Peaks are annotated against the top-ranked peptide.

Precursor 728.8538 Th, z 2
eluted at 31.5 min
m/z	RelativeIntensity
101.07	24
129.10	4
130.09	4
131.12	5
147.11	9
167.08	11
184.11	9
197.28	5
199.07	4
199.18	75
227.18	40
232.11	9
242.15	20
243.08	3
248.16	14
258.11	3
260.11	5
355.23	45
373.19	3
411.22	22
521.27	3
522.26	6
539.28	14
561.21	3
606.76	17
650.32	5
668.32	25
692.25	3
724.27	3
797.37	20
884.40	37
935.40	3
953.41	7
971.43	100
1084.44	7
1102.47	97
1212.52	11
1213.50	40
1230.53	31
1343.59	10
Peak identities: y(1) +K = 147.11, y(2) +T = 248.16, y(3) +Y = 411.22, y(4) +Q = 539.28, y(5) +E = 668.32, y(6) +E = 797.37, y(7) +S = 884.40, y(8) +S = 971.43, y(9) +M = 1102.47, y(10) +Q = 1230.53, b(2) +IL = 227.18, b(3) +Q = 355.23, y(1)-18 = 129.10, y(1)-17 = 130.09, y(4)-18 = 521.27, y(4)-17 = 522.26, y(8)-18 = 953.41, y(10)-18 = 1212.52, y(10)-17 = 1213.50, y(10)-18^2 = 606.76, a(2) = 199.18, internal QM-28 = 232.11, internal LQ = 242.15, internal EQ = 258.11, internal QM = 260.11, internal LQM = 373.19
Rank 1: ILQMSSEEQYTK
Conf.: 0.99
Could also be: none found
Mods: none
Elemental formula: C62H101N15O23S
Calculated monoisotopic mass: 1455.6915 Da
Explained intensity: 87%
Bond coverage: 10 of 11
Protein's organism: Sordaria macrospora
Observed mass: 1455.693 Da
Residues whose order the peaks leave open: none

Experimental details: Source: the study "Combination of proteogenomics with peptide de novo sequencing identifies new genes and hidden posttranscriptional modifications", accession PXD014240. Species of origin: Sordaria macrospora. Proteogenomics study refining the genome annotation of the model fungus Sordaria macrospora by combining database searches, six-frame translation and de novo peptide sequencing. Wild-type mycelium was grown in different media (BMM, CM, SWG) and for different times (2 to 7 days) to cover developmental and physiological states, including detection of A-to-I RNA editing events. Recorded for this sample: strain: R19027 (wild type); genotype: wild type; genome: PRJNA391581; material: mycelium; time: 7 days; medium: BMM liquid medium; method: trypsin digestion, pH 8. Proteins were proteolysed with trypsin.